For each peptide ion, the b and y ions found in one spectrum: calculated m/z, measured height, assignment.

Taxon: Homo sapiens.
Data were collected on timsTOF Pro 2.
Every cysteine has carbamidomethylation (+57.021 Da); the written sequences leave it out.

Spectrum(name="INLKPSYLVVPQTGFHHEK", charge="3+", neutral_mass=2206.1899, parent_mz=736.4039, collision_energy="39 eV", mzs=[228.134,276.155,341.218,408.734,413.214,465.276,492.238,540.765,550.273,566.366,590.299,754.363,816.461,855.411,869.949,929.545,983.469,1028.614,1080.522,1127.682,1179.591], intensities=[0.33,0.12,0.46,0.66,0.63,0.79,0.39,1.00,0.12,0.30,0.33,0.59,0.41,0.49,0.49,0.42,0.34,0.24,0.16,0.36,0.26], ann=["b2+","y2+","b3+","b7++","y3+","b8++","y8++","y9++","y4+","b5+","y10++","y6+","b7+","y7+","y15++","b8+","y8+","b9+","y9+","b10+","y10+"])

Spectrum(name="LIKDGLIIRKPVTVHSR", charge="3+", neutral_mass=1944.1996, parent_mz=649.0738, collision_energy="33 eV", mzs=[399.210,470.297,498.278,527.319,540.325,575.887,596.867,599.326,653.409,673.948,738.462,753.487,795.447,795.976,860.023,866.571,1022.672], intensities=[0.38,0.48,0.29,0.31,0.26,0.52,0.52,0.47,0.81,0.52,0.32,0.20,0.22,1.00,0.67,0.32,0.11], ann=["y3+","b4+","y4+","b5+","y9++","b10++","y10++","y5+","y11++","b12++","y13++","b7+","y7+","y14++","y15++","b8+","b9+"])

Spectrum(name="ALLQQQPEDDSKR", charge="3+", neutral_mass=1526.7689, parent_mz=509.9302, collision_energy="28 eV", mzs=[298.213,375.175,390.246,423.701,426.271,487.731,505.273,551.760,554.330,615.789,620.300,672.331,682.388,728.873,749.342,779.441,846.395,974.454,1102.512], intensities=[0.17,0.70,0.39,0.40,0.52,0.51,0.27,0.34,0.26,0.53,0.24,0.77,0.48,0.48,0.31,0.34,1.00,0.28,0.58], ann=["b3+","y6++","y3+","y7++","b4+","y8++","y4+","y9++","b5+","y10++","y5+","y11++","b6+","y12++","y6+","b7+","y7+","y8+","y9+"])

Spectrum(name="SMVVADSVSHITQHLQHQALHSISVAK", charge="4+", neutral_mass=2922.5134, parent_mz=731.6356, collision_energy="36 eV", mzs=[219.080,318.148,371.216,417.217,517.334,659.865,716.407,741.425,784.936,899.490,925.547,956.032,1068.077,1117.611,1161.127,1218.641,1254.159,1418.748], intensities=[0.48,0.44,0.41,0.86,0.60,0.73,0.83,0.43,0.75,0.58,0.34,0.62,1.00,0.84,0.50,0.57,0.79,0.44], ann=["b2+","b3+","y7++","b4+","y5+","y12++","y13++","y7+","y14++","y16++","y9+","y17++","y19++","y20++","y21++","y22++","y23++","y26++"])

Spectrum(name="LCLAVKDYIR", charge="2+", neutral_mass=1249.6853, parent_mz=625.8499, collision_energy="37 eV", mzs=[274.122,387.206,451.266,458.243,557.312,566.293,694.388,793.457,864.494,963.497,977.578,1137.609], intensities=[0.04,0.22,0.29,0.32,0.22,0.38,1.00,0.41,0.66,0.22,0.25,0.17], ann=["b2+","b3+","y3+","b4+","b5+","y4+","y5+","y6+","y7+","b8+","y8+","y9+"])

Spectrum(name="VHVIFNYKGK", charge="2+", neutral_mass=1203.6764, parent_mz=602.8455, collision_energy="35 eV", mzs=[237.135,332.229,336.203,449.287,495.293,596.355,609.336,710.398,756.404,869.488,873.462,968.556,1001.557,1105.615], intensities=[0.81,0.34,0.62,0.28,0.33,0.23,0.89,0.19,0.45,1.00,0.14,0.46,0.23,0.14], ann=["b2+","y3+","b3+","b4+","y4+","b5+","y5+","b6+","y6+","y7+","b7+","y8+","b8+","y9+"])

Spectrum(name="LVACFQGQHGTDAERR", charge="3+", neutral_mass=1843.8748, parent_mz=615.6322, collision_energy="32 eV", mzs=[284.197,444.228,460.263,471.231,531.300,535.260,563.771,591.296,627.800,701.335,781.350,804.396,816.868,866.403,1041.493,1126.535,1254.593], intensities=[0.24,0.36,0.44,0.40,0.37,0.37,0.49,0.31,0.38,0.60,0.33,0.38,1.00,0.49,0.09,0.17,0.24], ann=["b3+","b4+","y3+","y8++","y4+","y9++","y10++","b5+","y11++","y12++","y13++","y7+","y14++","y15++","b9+","y10+","y11+"])

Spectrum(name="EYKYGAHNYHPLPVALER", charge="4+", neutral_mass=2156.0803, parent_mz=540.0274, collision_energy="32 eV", mzs=[399.248,417.246,488.283,584.271,587.351,632.281,684.404,797.488], intensities=[0.54,0.80,1.00,0.37,0.42,0.58,0.68,0.51], ann=["y7++","y3+","y4+","b4+","y5+","b10++","y6+","y7+"])

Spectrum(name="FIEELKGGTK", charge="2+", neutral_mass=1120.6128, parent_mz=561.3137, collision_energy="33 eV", mzs=[261.160,362.203,390.202,490.298,519.245,603.382,732.425,861.468,974.552], intensities=[0.19,0.31,0.23,0.28,0.19,0.31,0.22,1.00,0.33], ann=["b2+","y4+","b3+","y5+","b4+","y6+","y7+","y8+","y9+"])